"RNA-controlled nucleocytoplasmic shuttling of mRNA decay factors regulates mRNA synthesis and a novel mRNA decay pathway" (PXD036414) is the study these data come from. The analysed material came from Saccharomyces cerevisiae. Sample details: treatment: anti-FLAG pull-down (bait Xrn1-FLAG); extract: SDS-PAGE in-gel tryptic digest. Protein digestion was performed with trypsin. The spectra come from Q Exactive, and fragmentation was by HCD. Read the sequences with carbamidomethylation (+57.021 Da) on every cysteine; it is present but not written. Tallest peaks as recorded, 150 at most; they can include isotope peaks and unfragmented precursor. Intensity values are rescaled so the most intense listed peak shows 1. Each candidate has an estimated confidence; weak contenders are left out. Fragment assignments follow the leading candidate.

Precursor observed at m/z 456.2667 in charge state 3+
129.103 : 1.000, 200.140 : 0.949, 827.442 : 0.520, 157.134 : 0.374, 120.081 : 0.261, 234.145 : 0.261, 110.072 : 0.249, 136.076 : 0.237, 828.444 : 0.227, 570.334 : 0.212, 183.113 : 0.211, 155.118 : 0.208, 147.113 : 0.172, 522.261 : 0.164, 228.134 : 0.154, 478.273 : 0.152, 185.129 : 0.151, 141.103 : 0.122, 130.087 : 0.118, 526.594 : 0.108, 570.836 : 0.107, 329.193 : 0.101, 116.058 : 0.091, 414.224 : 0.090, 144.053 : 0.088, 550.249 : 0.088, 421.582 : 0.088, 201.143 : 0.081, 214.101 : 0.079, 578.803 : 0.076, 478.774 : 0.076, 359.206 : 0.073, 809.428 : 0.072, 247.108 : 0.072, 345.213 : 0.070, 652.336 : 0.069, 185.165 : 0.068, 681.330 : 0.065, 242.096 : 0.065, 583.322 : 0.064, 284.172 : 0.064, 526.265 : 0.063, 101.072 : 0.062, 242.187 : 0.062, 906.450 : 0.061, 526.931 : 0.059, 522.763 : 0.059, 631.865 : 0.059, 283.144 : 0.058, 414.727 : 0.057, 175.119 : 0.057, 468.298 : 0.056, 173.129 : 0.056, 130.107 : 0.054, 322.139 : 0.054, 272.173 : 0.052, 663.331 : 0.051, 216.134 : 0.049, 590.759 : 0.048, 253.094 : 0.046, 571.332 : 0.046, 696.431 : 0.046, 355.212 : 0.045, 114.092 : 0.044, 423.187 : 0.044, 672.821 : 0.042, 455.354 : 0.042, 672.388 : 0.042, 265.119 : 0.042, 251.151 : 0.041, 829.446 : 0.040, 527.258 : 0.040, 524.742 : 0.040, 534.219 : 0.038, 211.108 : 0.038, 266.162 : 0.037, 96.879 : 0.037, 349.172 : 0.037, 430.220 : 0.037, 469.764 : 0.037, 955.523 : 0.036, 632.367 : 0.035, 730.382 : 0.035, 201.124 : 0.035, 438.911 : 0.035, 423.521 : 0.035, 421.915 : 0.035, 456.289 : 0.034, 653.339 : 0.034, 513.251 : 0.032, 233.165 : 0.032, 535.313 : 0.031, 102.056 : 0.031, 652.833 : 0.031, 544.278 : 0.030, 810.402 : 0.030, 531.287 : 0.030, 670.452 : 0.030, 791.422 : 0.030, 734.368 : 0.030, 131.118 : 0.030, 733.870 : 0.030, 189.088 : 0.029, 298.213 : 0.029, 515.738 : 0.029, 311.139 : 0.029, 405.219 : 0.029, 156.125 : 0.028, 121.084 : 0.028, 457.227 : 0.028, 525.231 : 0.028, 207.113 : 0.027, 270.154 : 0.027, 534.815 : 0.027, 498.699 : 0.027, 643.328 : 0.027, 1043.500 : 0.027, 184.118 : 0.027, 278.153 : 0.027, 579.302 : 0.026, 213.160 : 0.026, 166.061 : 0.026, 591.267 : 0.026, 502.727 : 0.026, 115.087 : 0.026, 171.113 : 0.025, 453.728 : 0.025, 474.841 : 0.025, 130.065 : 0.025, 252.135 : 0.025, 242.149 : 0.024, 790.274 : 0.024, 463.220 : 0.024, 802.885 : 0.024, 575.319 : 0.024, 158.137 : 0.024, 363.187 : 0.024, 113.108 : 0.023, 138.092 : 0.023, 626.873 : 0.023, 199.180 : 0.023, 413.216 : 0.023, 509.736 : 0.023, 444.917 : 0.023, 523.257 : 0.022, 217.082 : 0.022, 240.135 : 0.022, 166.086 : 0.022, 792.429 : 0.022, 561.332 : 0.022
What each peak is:
* 129.10 = y1-18
* 200.14 = a2
* 827.44 = y7
* 120.08 = immonium F
* 110.07 = immonium H
* 828.44 = y7 13C
* 570.33 = y10^2
* 147.11 = y1
* 228.13 = b2
* 478.27 = y8^2
* 130.09 = y1-17
* 570.84 = y10^2 13C
* 414.22 = y7^2
* 201.14 = a2 13C
* 478.77 = y8^2 13C
* 809.43 = y7-18
* 583.32 = y5
* 284.17 = y2
* 414.73 = y7^2 13C
* 468.30 = y4
* 130.11 = y1-18 13C
* 355.21 = y3
* 829.45 = y7 13C2
* 211.11 = b2-17
* 266.16 = y2-18
* 469.76 = y8-17^2
* 535.31 = y9^2 13C
* 544.28 = int(PFDIA)
* 298.21 = int(IAL)
* 405.22 = y7-18^2
* 121.08 = immonium F 13C
* 534.82 = y9^2
* 626.87 = y11^2
* 561.33 = y10-18^2
Peptide call: NIALKPFDIAHK
ID confidence: 0.99
Elemental formula: C64H103N17O16; Mass error: +1.0 ppm; Matched intensity: 46%; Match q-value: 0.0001; Species: Saccharomyces cerevisiae
Probably co-isolated: NLQYFIHDKISNDSK [z=4] - y2 234.15, y3 349.17, y5 550.25, y6 663.33, y7 791.42, y8 906.45